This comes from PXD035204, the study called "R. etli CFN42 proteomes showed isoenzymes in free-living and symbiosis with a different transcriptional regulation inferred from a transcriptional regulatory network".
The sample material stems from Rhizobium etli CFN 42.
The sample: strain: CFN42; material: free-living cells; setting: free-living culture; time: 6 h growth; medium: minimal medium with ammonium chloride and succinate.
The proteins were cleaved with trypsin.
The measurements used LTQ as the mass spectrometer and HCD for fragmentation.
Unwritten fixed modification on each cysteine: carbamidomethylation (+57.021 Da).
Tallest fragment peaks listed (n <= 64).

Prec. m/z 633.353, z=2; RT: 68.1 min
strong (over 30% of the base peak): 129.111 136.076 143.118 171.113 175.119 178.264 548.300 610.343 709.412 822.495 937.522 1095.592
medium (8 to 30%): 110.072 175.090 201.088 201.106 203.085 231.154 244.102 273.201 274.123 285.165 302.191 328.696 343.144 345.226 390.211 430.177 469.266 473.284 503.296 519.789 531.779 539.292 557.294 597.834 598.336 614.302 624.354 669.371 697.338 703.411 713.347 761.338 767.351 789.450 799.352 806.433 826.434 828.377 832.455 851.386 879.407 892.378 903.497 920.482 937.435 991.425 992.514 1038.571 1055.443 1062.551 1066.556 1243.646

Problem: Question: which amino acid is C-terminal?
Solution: It is arginine (R).

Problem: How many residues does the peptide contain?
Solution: 12 amino acid residues.

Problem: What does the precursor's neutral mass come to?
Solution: 1264.691 Da. Working: subtract the proton mass 1.00728 from the m/z, then multiply by 2.

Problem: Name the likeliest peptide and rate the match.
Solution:
1) AVGTDLVHQAVR (prob. 99%)

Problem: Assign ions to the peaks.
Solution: immonium H = 110.072; a2 = 143.118; b2 = 171.113; y1 = 175.119; y3 = 345.226; y8++ = 469.266; y4 = 473.284; y9++ = 519.789; y10++ = 548.300; b6 = 557.294; y11++ = 597.834; y11++ 13C = 598.336; y5 = 610.343; precursor-H2O++ = 624.354; y6 = 709.412; y7 = 822.495; y8 = 937.522; b10 = 992.514; y9 = 1038.571; y10 = 1095.592